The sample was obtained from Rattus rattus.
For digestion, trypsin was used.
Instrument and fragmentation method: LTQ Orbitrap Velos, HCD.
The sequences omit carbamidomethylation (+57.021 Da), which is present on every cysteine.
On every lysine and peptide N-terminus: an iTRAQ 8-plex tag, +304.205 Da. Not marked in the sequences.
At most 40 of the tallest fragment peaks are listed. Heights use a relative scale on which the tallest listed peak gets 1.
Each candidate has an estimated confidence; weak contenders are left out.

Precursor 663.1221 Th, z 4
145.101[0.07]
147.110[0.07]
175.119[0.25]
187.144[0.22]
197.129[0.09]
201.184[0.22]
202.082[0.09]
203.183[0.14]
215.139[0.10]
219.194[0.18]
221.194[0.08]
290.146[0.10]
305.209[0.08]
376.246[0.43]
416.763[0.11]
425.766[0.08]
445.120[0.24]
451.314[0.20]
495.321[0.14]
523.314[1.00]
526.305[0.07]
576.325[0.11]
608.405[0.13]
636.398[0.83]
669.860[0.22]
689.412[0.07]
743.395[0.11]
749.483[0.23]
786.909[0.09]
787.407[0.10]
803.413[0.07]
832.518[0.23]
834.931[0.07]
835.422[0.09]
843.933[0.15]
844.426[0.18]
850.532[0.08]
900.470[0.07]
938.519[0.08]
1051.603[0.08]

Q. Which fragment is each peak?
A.
  175.119 y1
  290.146 y2
  938.519 y5
  1051.603 y6
  526.305 y6²⁺
  669.860 y9²⁺
  743.395 y10²⁺
  786.909 y11²⁺
  843.933 y12²⁺
  900.470 y13²⁺
  376.246 b1
  523.314 b2
  636.398 b3
  749.483 b4
  850.532 b5
  834.931 y12-H2O²⁺
  835.422 y12-NH3²⁺
  832.518 b5-H2O
  495.321 a2
  608.405 a3
  187.144 internal IT-CO
  197.129 internal IT-H2O
  202.082 internal NS
  215.139 internal IT
  305.209 tag ion
  787.407 y11²⁺+i
  844.426 y12²⁺+i

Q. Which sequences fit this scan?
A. AFIITINSFGTELSKEDR
How sure: confident
Could also be: -

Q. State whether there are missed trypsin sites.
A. 1 missed: after K15.

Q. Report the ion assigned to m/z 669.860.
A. m/z 669.860 is identified as y9²⁺, representing the last 9 residues (GTELSKEDR), charge 2+.

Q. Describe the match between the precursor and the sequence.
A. Error -1.6 ppm vs. calculated m/z 663.1231.